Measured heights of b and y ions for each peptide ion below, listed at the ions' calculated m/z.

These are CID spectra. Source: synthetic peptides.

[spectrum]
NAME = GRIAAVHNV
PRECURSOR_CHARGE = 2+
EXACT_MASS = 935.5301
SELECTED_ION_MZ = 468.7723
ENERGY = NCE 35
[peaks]
410.233=100.0 [b8²⁺]
353.211=52.3 [b7²⁺]
568.357=35.1 [b6]
705.415=33.6 [b7]
369.188=18.3 [y3]
232.129=12.6 [y2]
362.211=4.3 [y7²⁺]
398.251=3.2 [b4]
723.415=3.2 [y7]
214.130=3.0 [b2]
440.262=2.7 [y8²⁺]
539.294=2.3 [y5]
610.331=1.9 [y6]
819.458=1.1 [b8]
235.148=0.9 [b5²⁺]
270.150=0.8 [y5²⁺]
327.214=0.7 [b3]
284.682=0.4 [b6²⁺]
305.669=0.3 [y6²⁺]
879.516=0.1 [y8]

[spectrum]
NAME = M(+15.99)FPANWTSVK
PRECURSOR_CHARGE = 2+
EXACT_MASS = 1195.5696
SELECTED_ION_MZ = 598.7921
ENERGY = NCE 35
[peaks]
902.473=100.0 [y8]
295.111=17.5 [b2]
451.740=11.8 [y8²⁺]
577.244=3.7 [b5]
805.420=3.7 [y7]
246.181=3.5 [y2]
1050.471=3.5 [b9]
734.383=3.3 [y6]
434.261=2.9 [y4]
951.403=2.9 [b8]
864.371=2.4 [b7]
620.340=2.3 [y5]
763.323=2.3 [b6]
333.213=2.0 [y3]
463.201=1.6 [b4]
1049.542=1.5 [y9]
392.164=1.2 [b3]
525.274=1.1 [y9²⁺]
403.214=0.2 [y7²⁺]

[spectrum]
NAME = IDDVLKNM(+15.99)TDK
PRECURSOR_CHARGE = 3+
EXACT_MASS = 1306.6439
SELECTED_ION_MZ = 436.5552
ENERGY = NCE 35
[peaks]
540.274=100.0 [y9²⁺]
597.787=68.3 [y10²⁺]
482.760=10.9 [y8²⁺]
229.118=10.1 [b2]
624.266=4.8 [y5]
344.145=3.9 [b3]
376.684=3.8 [y6²⁺]
581.276=1.9 [b10²⁺]
312.637=1.4 [y5²⁺]
147.113=1.3 [y1]
443.214=1.1 [b4]
556.298=1.1 [b5]
363.187=1.1 [y3]
752.361=0.9 [y6]
510.223=0.6 [y4]
262.140=0.6 [y2]
473.239=0.6 [b8²⁺]
523.763=0.5 [b9²⁺]
342.700=0.4 [b6²⁺]
865.445=0.4 [y7]
684.393=0.2 [b6]
182.097=0.1 [y3²⁺]
255.615=0.1 [y4²⁺]
798.436=0.1 [b7]
945.471=0.1 [b8]
964.513=0.1 [y8]
433.226=0.1 [y7²⁺]

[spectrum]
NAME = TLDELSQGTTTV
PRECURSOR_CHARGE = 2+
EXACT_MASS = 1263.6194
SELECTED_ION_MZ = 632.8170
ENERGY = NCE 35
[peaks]
693.341=100.0 [y7]
572.293=60.7 [b5]
606.309=28.1 [y6]
787.383=17.2 [b7]
478.251=16.4 [y5]
659.325=13.6 [b6]
945.452=13.4 [b9]
459.209=10.5 [b4]
806.425=10.3 [y8]
1046.500=7.6 [b10]
219.134=6.4 [y2]
320.182=4.5 [y3]
1147.548=4.2 [b11]
330.166=3.5 [b3]
935.468=3.5 [y9]
844.405=2.3 [b8]
215.139=2.3 [b2]
421.229=1.3 [y4]
1050.495=1.1 [y10]

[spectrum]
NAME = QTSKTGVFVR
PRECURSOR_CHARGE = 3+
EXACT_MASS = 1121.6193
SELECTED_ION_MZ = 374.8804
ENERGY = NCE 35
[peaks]
421.256=100.0 [y3]
211.132=45.8 [y3²⁺]
447.264=28.5 [y8²⁺]
274.187=21.9 [y2]
260.666=12.3 [y4²⁺]
339.700=12.1 [y6²⁺]
497.788=11.0 [y9²⁺]
520.324=9.3 [y4]
175.119=7.0 [y1]
577.346=5.5 [y5]
230.114=4.3 [b2]
351.693=3.9 [b7²⁺]
403.748=3.6 [y7²⁺]
474.761=2.7 [b9²⁺]
289.176=1.6 [y5²⁺]
302.158=1.4 [b6²⁺]
317.146=1.3 [b3]
273.648=1.1 [b5²⁺]
678.393=0.9 [y6]
425.227=0.9 [b8²⁺]
445.241=0.8 [b4]
702.378=0.6 [b7]
603.310=0.4 [b6]
546.288=0.3 [b5]
223.124=0.1 [b4²⁺]
849.446=0.1 [b8]

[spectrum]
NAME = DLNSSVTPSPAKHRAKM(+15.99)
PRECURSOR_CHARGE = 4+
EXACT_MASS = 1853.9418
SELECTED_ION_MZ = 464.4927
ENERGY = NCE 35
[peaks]
569.811=100.0 [y10²⁺]
229.118=82.3 [b2]
380.210=78.0 [y10³⁺]
475.926=68.3 [y13³⁺]
620.335=65.4 [y11²⁺]
446.915=55.9 [y12³⁺]
445.561=44.2 [b13³⁺]
713.385=41.4 [y13²⁺]
669.869=33.4 [y12²⁺]
542.951=30.6 [y15³⁺]
521.274=27.7 [b15³⁺]
521.285=27.7 [y9²⁺]
521.286=27.7 [y4]
477.769=24.0 [y8²⁺]
430.193=22.3 [b4]
517.225=19.7 [b5]
429.242=19.3 [y7²⁺]
183.096=16.0 [y3²⁺]
343.161=14.4 [b3]
580.646=13.4 [y16³⁺]
616.294=10.4 [b6]
497.595=9.6 [b14³⁺]
599.309=9.5 [b12²⁺]
318.848=7.3 [y8³⁺]
717.341=4.1 [b7]
658.345=3.8 [y5]
166.053=3.4 [y1]
756.901=3.1 [y14²⁺]
393.724=2.8 [y6²⁺]
365.185=2.6 [y3]
174.434=1.9 [y4³⁺]
261.147=1.3 [y4²⁺]
347.859=1.2 [y9³⁺]
901.426=0.9 [b9]
814.394=0.7 [b8]
781.408=0.4 [b15²⁺]
857.477=0.4 [y7]
786.440=0.4 [y6]
845.455=0.2 [b16²⁺]
220.120=0.1 [y5³⁺]
954.530=0.1 [y8]

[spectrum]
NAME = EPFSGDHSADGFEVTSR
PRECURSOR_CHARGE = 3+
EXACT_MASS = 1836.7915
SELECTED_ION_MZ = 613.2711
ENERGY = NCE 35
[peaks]
462.267=100.0 [y4]
591.310=94.2 [y5]
363.199=67.9 [y3]
910.427=27.1 [y8]
689.305=21.0 [y13²⁺]
732.821=20.4 [y14²⁺]
522.207=19.0 [b10²⁺]
806.355=13.7 [y15²⁺]
262.151=13.2 [y2]
738.307=11.9 [b14²⁺]
738.378=11.9 [y6]
369.693=11.4 [y6²⁺]
455.717=10.0 [y8²⁺]
795.400=8.9 [y7]
398.203=5.8 [y7²⁺]
788.831=5.3 [b15²⁺]
770.310=4.1 [b7]
296.158=3.4 [y5²⁺]
660.794=2.8 [y12²⁺]
231.637=2.4 [y4²⁺]
603.281=1.9 [y11²⁺]
624.252=1.7 [b12²⁺]
857.342=1.5 [b8]
429.175=1.5 [b8²⁺]
534.751=1.4 [y10²⁺]
227.103=1.1 [b2]
491.235=1.0 [y9²⁺]
981.464=0.8 [y9]
374.171=0.8 [b3]
832.347=0.7 [b16²⁺]
175.119=0.7 [y1]
461.203=0.6 [b4]
1068.496=0.4 [y10]
182.103=0.3 [y3²⁺]
1043.406=0.3 [b10]
518.225=0.2 [b5]
928.380=0.1 [b9]
1100.428=0.1 [b11]

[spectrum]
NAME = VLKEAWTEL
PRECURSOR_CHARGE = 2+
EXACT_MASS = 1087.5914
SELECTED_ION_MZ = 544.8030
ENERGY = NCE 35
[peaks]
876.446=100.0 [y7]
727.414=86.0 [b6]
479.256=75.5 [b8²⁺]
362.192=55.9 [y3]
828.461=46.0 [b7]
470.297=45.2 [b4]
957.504=33.4 [b8]
213.160=25.4 [b2]
748.351=21.2 [y6]
261.145=12.7 [y2]
341.255=9.9 [b3]
414.734=8.2 [b7²⁺]
989.530=7.0 [y8]
619.309=3.6 [y5]
495.269=3.4 [y8²⁺]
271.171=1.5 [b5²⁺]
364.211=1.0 [b6²⁺]
548.271=0.1 [y4]

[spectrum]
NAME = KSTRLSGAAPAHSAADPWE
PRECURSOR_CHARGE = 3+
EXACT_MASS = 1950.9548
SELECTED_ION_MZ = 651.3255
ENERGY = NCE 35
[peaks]
761.392=100.0 [b16²⁺]
902.958=90.9 [b18²⁺]
809.918=38.0 [b17²⁺]
912.385=35.0 [y8]
912.437=35.0 [y18²⁺]
431.193=19.8 [y3]
540.741=17.4 [y10²⁺]
640.289=14.6 [y13²⁺]
703.879=10.9 [b15²⁺]
546.219=6.7 [y4]
611.778=5.4 [y12²⁺]
520.796=5.3 [b11²⁺]
436.751=5.3 [b9²⁺]
589.325=4.8 [b12²⁺]
617.257=3.8 [y5]
334.140=3.6 [y2]
317.182=3.4 [b3]
485.277=3.4 [b10²⁺]
668.360=3.3 [b14²⁺]
872.495=3.3 [b9]
801.458=3.3 [b8]
775.326=2.8 [y7]
673.399=2.5 [b6]
818.397=2.5 [y16²⁺]
576.259=2.3 [y11²⁺]
1080.474=2.3 [y10]
473.283=2.2 [b4]
688.294=2.0 [y6]
401.233=1.7 [b8²⁺]
1151.512=1.6 [y11]
337.203=1.6 [b6²⁺]
492.215=1.4 [y9²⁺]
730.421=1.1 [b7]
1040.585=0.9 [b11]
237.145=0.8 [b4²⁺]
983.422=0.8 [y9]
740.347=0.7 [y15²⁺]
216.134=0.5 [b2]
586.367=0.2 [b5]
969.548=0.2 [b10]
1177.644=0.1 [b12]

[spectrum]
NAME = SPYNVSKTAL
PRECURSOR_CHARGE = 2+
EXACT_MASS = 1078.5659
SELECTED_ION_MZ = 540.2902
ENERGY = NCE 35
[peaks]
519.314=100.0 [y5]
474.743=69.9 [b9²⁺]
561.267=59.4 [b5]
732.425=44.0 [y7]
618.382=43.1 [y6]
948.479=38.9 [b9]
448.248=37.6 [y8²⁺]
496.774=33.9 [y9²⁺]
895.488=25.5 [y8]
776.394=23.8 [b7]
462.198=22.8 [b4]
439.224=20.3 [b8²⁺]
877.441=20.1 [b8]
432.282=19.5 [y4]
648.299=13.9 [b6]
348.155=13.3 [b3]
203.139=10.0 [y2]
185.092=8.4 [b2]
304.187=7.2 [y3]
309.695=0.7 [y6²⁺]
992.541=0.3 [y9]
260.160=0.1 [y5²⁺]

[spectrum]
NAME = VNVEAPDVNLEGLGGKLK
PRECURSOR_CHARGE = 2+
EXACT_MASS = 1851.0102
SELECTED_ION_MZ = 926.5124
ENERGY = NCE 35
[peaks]
1339.758=100.0 [y13]
819.957=20.8 [y16²⁺]
1410.795=20.7 [y14]
705.901=18.8 [y14²⁺]
1127.678=13.5 [y11]
1028.610=13.5 [y10]
670.383=12.9 [y13²⁺]
672.440=12.8 [y7]
770.422=11.6 [y15²⁺]
1539.838=7.6 [y15]
513.267=7.6 [b5]
801.483=6.6 [y8]
502.335=5.8 [y5]
876.978=5.5 [y17²⁺]
914.567=5.1 [y9]
442.230=4.0 [b4]
1242.705=4.0 [y12]
824.415=2.6 [b8]
1180.584=2.3 [b11]
1350.690=2.3 [b13]
313.187=2.0 [b3]
725.346=2.0 [b7]
1051.542=1.7 [b10]
445.313=1.6 [y4]
1638.906=1.6 [y16]
615.419=1.4 [y6]
564.343=1.1 [y11²⁺]
610.320=1.0 [b6]
853.460=0.9 [b17²⁺]
1705.912=0.9 [b17]
1592.828=0.9 [b16]
1407.711=0.7 [b14]
1464.733=0.6 [b15]
621.856=0.6 [y12²⁺]
796.918=0.6 [b16²⁺]
938.458=0.5 [b9]
1237.606=0.4 [b12]
388.292=0.3 [y3]
260.197=0.1 [y2]

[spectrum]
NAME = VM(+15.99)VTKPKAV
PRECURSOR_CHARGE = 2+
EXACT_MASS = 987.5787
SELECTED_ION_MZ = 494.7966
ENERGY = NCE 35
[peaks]
742.482=100.0 [y7]
445.262=90.5 [y8²⁺]
436.257=60.9 [b8²⁺]
247.111=48.3 [b2]
643.414=47.4 [y6]
414.271=33.6 [y4]
400.739=23.6 [b7²⁺]
346.180=17.8 [b3]
800.470=13.2 [b7]
447.227=12.5 [b4]
542.366=11.6 [y5]
371.745=7.5 [y7²⁺]
189.123=6.7 [y2]
575.322=4.2 [b5]
317.218=3.0 [y3]
889.518=2.5 [y8]
672.375=1.6 [b6]
871.507=1.4 [b8]
336.691=1.4 [b6²⁺]
322.211=0.5 [y6²⁺]

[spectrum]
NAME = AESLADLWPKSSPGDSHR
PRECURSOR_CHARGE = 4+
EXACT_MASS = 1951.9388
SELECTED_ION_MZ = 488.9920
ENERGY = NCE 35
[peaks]
584.960=100.0 [y16³⁺]
627.305=27.8 [y11²⁺]
518.255=19.6 [y14³⁺]
201.087=14.5 [b2]
472.240=13.5 [b5]
555.950=11.7 [y15³⁺]
556.293=11.7 [b10²⁺]
534.265=8.5 [y10²⁺]
777.875=8.5 [b15²⁺]
683.847=7.9 [y12²⁺]
668.311=6.8 [y6]
776.879=5.0 [y14²⁺]
356.512=4.7 [y10³⁺]
334.659=4.3 [y6²⁺]
599.809=3.5 [b11²⁺]
593.616=3.1 [b17³⁺]
741.360=3.0 [y13²⁺]
200.109=2.8 [y3²⁺]
175.119=2.7 [y1]
399.210=2.4 [y3]
587.267=2.2 [b6]
401.203=2.0 [b4]
418.539=2.0 [y11³⁺]
514.237=2.0 [y4]
288.119=1.9 [b3]
643.325=1.7 [b12²⁺]
324.162=1.7 [y9³⁺]
312.178=1.5 [y2]
700.351=1.4 [b7]
821.391=1.1 [b16²⁺]
156.593=0.9 [y2²⁺]
378.175=0.8 [y7²⁺]
286.133=0.6 [y5²⁺]
172.084=0.6 [y4³⁺]
191.091=0.6 [y5³⁺]
252.453=0.5 [y7³⁺]
223.442=0.5 [y6³⁺]
281.463=0.3 [y8³⁺]
720.362=0.3 [b14²⁺]
842.375=0.3 [y8]
1198.610=0.2 [b11]
485.739=0.2 [y9²⁺]
1067.523=0.1 [y10]
886.430=0.1 [b8]
970.470=0.1 [y9]
833.421=0.1 [y15²⁺]
1111.578=0.1 [b10]

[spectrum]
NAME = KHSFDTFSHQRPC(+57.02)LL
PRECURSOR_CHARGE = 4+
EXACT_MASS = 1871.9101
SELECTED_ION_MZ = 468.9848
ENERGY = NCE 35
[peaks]
581.279=100.0 [b14³⁺]
629.822=36.9 [y10²⁺]
544.251=35.0 [b9²⁺]
687.335=25.1 [y11²⁺]
579.298=21.9 [y9²⁺]
543.584=20.9 [b13³⁺]
458.559=9.3 [y11³⁺]
505.764=9.2 [y8²⁺]
502.269=8.7 [y4]
420.217=8.7 [y10³⁺]
308.148=8.0 [b5²⁺]
308.501=8.0 [y7³⁺]
507.582=7.0 [y12³⁺]
432.206=5.9 [b7²⁺]
462.248=5.8 [y7²⁺]
363.170=5.7 [b9³⁺]
786.429=4.6 [y6]
658.370=3.6 [y5]
760.869=3.4 [y12²⁺]
405.856=3.3 [b10³⁺]
814.873=3.2 [b13²⁺]
245.186=2.9 [y2]
393.718=2.7 [y6²⁺]
615.289=2.7 [b5]
250.634=2.7 [b4²⁺]
353.193=2.3 [b3]
358.672=1.8 [b6²⁺]
405.217=1.7 [y3]
266.161=1.6 [b2]
500.262=1.4 [b4]
536.593=1.2 [y13³⁺]
716.336=0.9 [b6]
686.331=0.9 [b11²⁺]
804.385=0.8 [y13²⁺]
490.241=0.7 [b12³⁺]
950.437=0.5 [b8]
734.858=0.5 [b12²⁺]
288.473=0.3 [b7³⁺]
329.689=0.2 [y5²⁺]
1010.520=0.2 [y8]
923.488=0.2 [y7]
177.100=0.2 [b3²⁺]
863.405=0.2 [b7]
317.484=0.1 [b8³⁺]
167.425=0.1 [b4³⁺]
239.450=0.1 [b6³⁺]
132.102=0.1 [y1]
1087.496=0.1 [b9]